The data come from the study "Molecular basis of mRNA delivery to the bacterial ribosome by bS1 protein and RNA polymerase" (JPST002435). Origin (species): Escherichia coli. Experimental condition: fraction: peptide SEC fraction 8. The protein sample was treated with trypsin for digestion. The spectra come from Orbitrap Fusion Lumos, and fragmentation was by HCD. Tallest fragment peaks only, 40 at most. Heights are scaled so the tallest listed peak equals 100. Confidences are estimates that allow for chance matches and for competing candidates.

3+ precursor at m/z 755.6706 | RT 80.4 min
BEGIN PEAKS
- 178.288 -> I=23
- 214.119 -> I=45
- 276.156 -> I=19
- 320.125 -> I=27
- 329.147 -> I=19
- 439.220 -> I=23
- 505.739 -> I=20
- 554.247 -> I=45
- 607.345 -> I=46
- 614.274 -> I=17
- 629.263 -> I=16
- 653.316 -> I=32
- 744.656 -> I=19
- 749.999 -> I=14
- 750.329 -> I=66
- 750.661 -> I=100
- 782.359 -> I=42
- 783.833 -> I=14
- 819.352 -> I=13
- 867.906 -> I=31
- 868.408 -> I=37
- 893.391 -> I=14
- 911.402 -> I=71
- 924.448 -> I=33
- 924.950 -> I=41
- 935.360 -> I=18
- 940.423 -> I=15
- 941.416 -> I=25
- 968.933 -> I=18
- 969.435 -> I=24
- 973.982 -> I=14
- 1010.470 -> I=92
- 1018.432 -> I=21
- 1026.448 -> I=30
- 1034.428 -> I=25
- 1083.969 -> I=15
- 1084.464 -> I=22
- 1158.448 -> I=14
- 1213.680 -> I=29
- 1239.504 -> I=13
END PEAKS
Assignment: VNDGPFADFNGVVEEVDYEK with a sodium ion in place of a proton (+21.982 Da) (unlocalised) (90%)
Source protein: Transcription termination/antitermination protein NusG (nusG, P0AFG1) | Observed mass: 2263.990 Da
Peaks accounted for:
BEGIN PEAKS
- 178.288 -> I=23 "unassigned"
- 214.119 -> I=45 "b2"
- 276.156 -> I=19 "y2"
- 320.125 -> I=27 "unassigned"
- 329.147 -> I=19 "b3"
- 439.220 -> I=23 "y3"
- 505.739 -> I=20 "y8 2+"
- 554.247 -> I=45 "y4"
- 607.345 -> I=46 "unassigned"
- 614.274 -> I=17 "unassigned"
- 629.263 -> I=16 "unassigned"
- 653.316 -> I=32 "y5"
- 744.656 -> I=19 "unassigned"
- 749.999 -> I=14 "precursor-NH3 3+"
- 750.329 -> I=66 "unassigned"
- 750.661 -> I=100 "unassigned"
- 782.359 -> I=42 "y6"
- 783.833 -> I=14 "unassigned"
- 819.352 -> I=13 "unassigned"
- 867.906 -> I=31 "unassigned"
- 868.408 -> I=37 "unassigned"
- 893.391 -> I=14 "y7-H2O"
- 911.402 -> I=71 "y7"
- 924.448 -> I=33 "unassigned"
- 924.950 -> I=41 "unassigned"
- 935.360 -> I=18 "unassigned"
- 940.423 -> I=15 "y16 2+"
- 941.416 -> I=25 "unassigned"
- 968.933 -> I=18 "y17 2+"
- 969.435 -> I=24 "y17 2+ 13C"
- 973.982 -> I=14 "unassigned"
- 1010.470 -> I=92 "y8"
- 1018.432 -> I=21 "unassigned"
- 1026.448 -> I=30 "y18 2+"
- 1034.428 -> I=25 "unassigned"
- 1083.969 -> I=15 "unassigned"
- 1084.464 -> I=22 "unassigned"
- 1158.448 -> I=14 "unassigned"
- 1213.680 -> I=29 "unassigned"
- 1239.504 -> I=13 "unassigned"
END PEAKS